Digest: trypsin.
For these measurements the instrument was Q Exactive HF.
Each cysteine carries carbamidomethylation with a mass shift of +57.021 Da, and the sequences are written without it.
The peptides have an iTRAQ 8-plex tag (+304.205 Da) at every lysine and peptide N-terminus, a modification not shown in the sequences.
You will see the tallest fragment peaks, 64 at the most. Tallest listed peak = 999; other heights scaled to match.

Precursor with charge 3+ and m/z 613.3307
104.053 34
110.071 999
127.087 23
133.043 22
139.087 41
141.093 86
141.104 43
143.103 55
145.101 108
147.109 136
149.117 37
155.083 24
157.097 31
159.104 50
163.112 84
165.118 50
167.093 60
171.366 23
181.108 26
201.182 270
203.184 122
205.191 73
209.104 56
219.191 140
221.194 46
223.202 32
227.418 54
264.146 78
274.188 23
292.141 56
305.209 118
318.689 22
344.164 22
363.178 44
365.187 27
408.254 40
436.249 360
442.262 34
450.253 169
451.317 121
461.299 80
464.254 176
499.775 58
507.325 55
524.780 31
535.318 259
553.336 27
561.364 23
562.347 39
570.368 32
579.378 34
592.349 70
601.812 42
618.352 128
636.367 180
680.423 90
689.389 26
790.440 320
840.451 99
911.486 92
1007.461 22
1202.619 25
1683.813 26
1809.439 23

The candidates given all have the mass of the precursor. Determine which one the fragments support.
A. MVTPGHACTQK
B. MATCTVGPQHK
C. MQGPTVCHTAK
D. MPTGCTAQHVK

It's A: MVTPGHACTQK. Series b and y, matched ions: 14 for A, 2 for B, 2 for C and 3 for D.

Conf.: 99%
Peak annotations: 104.053 immonium M, 110.071 immonium H, 133.043 immonium C(cam), 181.108 int(HA-CO), 209.104 int(HA), 292.141 int(PGH), 305.209 cleaved tag, 363.178 int(PGHA), 408.254 a1, 436.249 b1, 451.317 y1, 464.254 b6++, 499.775 b7++, 507.325 a2, 524.780 y6++, 535.318 b2, 561.364 y2-H2O, 562.347 y2-NH3, 579.378 y2, 601.812 y8++, 618.352 b3-H2O, 636.367 b3, 680.423 y3, 790.440 b5, 840.451 y4, 911.486 y5, 1202.619 y8